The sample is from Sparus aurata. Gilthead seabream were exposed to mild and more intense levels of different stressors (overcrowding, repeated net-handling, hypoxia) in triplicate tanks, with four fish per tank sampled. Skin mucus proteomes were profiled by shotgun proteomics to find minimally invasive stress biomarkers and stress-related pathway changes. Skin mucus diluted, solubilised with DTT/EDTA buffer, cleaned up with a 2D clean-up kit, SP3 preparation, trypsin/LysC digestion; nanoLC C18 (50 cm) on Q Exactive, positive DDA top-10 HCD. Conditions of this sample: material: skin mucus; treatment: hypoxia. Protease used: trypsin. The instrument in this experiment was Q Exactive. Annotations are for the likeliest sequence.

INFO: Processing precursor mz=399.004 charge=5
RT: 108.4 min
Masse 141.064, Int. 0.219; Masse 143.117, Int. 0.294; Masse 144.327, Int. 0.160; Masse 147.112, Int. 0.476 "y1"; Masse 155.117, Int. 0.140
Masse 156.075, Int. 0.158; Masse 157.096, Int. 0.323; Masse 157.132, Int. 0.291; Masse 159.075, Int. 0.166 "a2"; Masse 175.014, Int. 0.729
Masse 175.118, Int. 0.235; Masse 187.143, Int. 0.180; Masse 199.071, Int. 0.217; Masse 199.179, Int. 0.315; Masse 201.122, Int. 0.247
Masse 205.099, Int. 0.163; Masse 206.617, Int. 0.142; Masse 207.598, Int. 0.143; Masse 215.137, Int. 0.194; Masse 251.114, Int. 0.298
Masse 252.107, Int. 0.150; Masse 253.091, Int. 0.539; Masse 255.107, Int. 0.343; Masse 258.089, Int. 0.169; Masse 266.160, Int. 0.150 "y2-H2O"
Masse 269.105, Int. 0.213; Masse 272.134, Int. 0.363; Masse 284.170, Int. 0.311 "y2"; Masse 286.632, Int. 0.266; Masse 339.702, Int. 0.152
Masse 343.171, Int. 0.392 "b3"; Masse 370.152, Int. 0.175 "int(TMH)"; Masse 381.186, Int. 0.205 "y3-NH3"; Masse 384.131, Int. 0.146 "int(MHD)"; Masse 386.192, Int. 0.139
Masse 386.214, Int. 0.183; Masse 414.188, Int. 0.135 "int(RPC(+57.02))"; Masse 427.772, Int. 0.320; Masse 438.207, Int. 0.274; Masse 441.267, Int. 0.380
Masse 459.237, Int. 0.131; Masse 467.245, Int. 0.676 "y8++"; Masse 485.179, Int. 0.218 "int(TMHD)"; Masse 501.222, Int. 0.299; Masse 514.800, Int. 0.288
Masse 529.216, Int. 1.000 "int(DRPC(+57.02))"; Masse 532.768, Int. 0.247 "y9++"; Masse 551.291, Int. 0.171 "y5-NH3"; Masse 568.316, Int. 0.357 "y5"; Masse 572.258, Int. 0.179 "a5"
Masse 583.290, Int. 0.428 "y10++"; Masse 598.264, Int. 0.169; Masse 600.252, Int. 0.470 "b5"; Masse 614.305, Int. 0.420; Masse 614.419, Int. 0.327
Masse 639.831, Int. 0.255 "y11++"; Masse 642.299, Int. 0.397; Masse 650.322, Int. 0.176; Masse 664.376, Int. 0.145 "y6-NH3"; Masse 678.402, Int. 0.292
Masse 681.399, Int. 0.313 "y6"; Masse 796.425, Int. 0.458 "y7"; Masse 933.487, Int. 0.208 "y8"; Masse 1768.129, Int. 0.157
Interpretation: ADRPC(+57.02)ILTMHDIGLNHK 99%
Molecular formula: C84H139N27O25S2
Share of listed intensity explained: 41%
Bonds covered: 11 of 16
Species: Sparus aurata
Residues the ladder does not order: A1-R3, P4-C5, G13-N15